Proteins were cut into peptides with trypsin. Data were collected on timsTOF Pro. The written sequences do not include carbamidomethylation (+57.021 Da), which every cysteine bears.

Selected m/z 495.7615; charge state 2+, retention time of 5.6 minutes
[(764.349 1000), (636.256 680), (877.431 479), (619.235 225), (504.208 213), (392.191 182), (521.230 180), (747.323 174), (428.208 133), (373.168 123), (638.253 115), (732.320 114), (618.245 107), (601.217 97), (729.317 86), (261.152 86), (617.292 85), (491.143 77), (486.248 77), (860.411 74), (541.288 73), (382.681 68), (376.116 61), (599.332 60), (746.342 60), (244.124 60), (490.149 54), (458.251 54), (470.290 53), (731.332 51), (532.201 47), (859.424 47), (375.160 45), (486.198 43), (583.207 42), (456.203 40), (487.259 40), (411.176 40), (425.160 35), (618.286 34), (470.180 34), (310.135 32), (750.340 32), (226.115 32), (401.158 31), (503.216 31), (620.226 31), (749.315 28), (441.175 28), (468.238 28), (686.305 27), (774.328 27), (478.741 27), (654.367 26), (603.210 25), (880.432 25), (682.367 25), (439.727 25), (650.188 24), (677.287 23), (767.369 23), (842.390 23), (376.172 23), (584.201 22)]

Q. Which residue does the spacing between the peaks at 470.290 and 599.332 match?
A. Here the gap is 129.042, a match for glutamate (E) with its residue mass of 129.043.

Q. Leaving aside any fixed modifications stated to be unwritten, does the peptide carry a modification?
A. No modifications to list.

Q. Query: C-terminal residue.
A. K, lysine.

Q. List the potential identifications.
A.
1. ILKDEMNK (prob. 0.99)

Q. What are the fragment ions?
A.
- y2 +NK, 261.152
- y3 +M, 392.191
- y4 +E, 521.230
- y5 +D, 636.256
- y6 +K, 764.349
- y6++, 382.681
- y7 +L, 877.431
- b4, 470.290
- b5 +E, 599.332
- y2-NH3, 244.124
- y3-NH3, 375.160
- y4-H2O, 503.216
- y4-NH3, 504.208
- y5-H2O, 618.245
- y5-NH3, 619.235
- y6-H2O, 746.342
- y6-NH3, 747.323
- y7-H2O, 859.424
- y7-NH3, 860.411
- int KDE, 373.168
- int LKDE, 486.248
- int DEMN, 490.149

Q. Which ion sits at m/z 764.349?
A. At m/z 764.349: y6, corresponding to the last 6 residues (KDEMNK), charge 1+.

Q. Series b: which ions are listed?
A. b4 and b5.

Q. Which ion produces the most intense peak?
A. At m/z 764.349 the ion is y6, which denotes the last 6 residues (KDEMNK), charge 1+.